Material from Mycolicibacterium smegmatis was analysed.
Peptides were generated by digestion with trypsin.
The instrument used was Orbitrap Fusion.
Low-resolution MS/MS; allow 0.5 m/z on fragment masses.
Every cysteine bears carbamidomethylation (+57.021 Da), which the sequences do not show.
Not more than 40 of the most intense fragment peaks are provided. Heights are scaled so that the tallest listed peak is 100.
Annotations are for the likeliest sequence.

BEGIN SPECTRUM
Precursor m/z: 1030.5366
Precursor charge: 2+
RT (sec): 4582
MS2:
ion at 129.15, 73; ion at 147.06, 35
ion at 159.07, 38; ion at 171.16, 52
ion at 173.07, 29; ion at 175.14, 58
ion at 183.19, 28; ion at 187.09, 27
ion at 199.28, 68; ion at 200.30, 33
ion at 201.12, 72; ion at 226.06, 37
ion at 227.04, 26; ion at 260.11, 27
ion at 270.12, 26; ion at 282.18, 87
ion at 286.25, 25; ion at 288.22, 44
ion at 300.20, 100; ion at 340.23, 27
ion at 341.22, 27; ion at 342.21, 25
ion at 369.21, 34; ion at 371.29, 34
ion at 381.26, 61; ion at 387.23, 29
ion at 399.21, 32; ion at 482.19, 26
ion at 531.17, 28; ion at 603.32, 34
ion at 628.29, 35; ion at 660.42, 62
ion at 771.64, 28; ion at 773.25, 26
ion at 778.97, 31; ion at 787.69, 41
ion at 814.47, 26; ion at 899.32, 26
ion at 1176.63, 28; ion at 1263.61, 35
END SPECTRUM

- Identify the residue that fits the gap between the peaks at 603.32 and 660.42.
  The separation is 57.10, consistent with glycine (G) at residue mass 57.02.

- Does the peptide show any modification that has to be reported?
  No, none to report.

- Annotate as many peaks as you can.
  147.06 (y1 +K); 603.32 (y5); 660.42 (y6 +G); 773.25 (y7 +L); 1176.63 (y11); 1263.61 (y12 +S); 199.28 (b2 +VV); 300.20 (b3 +T); 399.21 (b4 +V); 129.15 (y1-H2O); 282.18 (b3-H2O); 381.26 (b4-H2O); 171.16 (a2); 371.29 (a4); 159.07 (imm. W)

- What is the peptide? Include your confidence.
  VVTVSPDVSSTTNLGGWVNK (confidence 99%)